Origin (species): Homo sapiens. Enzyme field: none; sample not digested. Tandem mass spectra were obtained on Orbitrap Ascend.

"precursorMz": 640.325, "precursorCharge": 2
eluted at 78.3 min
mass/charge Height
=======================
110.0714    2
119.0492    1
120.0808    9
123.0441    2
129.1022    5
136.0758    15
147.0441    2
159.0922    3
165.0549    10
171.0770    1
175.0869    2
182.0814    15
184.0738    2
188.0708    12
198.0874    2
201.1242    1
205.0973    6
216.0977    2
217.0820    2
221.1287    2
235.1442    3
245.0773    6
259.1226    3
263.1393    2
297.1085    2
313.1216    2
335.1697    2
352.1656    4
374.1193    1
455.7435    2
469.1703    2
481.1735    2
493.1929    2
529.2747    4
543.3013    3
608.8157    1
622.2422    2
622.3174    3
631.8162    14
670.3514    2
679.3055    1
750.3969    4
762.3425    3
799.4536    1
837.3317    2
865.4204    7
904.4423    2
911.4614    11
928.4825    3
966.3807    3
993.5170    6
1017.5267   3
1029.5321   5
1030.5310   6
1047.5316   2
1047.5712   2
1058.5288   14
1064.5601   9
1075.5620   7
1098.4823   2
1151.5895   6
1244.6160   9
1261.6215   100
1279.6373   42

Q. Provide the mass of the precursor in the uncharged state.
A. Neutral mass = 2 × (m/z − 1.00728) = 1278.635 Da.

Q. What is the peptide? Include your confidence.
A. {"QSAKDRLEFW": "almost certain, 99%"}

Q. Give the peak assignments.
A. 205.10 y1 | 352.17 y2 | 750.40 y5 | 865.42 y6 | 993.52 y7 | 1064.56 y8 | 1151.59 y9 | 216.10 b2 | 799.45 b7 | 928.48 b8 | 1075.56 b9 | 1047.53 y8-17 | 198.09 b2-18 | 335.17 b6-17^2 | 911.46 b8-17 | 455.74 b8-18^2 | 1058.53 b9-17 | 529.27 b9-18^2 | 631.82 prec-17^2 | 1279.64 prec | 120.08 imm. F | 159.09 imm. W

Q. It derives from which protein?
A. Nesprin-1 (SYNE1, Q8NF91), residues 6812 to 6821.

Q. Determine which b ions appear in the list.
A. b2, b7, b8 and b9.

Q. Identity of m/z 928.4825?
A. Peak m/z 928.4825 -> b8: the first 8 residues (QSAKDRLE), charge 1+.